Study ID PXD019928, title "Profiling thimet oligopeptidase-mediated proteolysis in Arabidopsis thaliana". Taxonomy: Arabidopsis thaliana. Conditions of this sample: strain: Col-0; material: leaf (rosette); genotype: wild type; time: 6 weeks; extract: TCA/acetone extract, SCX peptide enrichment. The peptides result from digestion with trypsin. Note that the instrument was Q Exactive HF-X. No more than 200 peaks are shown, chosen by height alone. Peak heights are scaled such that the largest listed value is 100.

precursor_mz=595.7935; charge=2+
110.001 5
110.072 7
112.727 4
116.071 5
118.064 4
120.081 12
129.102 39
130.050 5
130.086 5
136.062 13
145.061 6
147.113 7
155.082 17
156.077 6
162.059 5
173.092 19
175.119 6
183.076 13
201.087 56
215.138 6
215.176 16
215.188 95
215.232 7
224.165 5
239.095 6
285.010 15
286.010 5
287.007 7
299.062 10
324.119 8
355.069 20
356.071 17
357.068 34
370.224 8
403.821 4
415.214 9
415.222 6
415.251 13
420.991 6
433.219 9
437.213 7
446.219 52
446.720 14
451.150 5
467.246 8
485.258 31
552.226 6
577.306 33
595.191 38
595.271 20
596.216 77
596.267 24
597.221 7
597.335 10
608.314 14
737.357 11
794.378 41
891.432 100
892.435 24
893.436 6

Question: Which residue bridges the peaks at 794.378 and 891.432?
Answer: The step is 97.054; proline (P) has residue mass 97.053 and matches it.

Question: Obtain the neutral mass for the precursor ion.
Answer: With 1.00728 as the proton mass, (m/z − 1.00728) × 2 = 1189.572 Da.

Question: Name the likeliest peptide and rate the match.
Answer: EAVPGEGFQTR (confidence 0.99)

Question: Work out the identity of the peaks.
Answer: 120.081: imm. F; 155.082: int. PG; 173.092: a2; 175.119: y1; 183.076: b2-H2O; 201.087: b2; 437.213: y8-H2O^2+; 446.219: y8^2+; 446.720: y8^2+ iso1; 608.314: y5; 737.357: y6; 794.378: y7; 891.432: y8; 892.435: y8 iso1; 893.436: y8 iso2

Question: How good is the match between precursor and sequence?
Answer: Since the calculated m/z is 595.7937, the error works out to -0.3 ppm.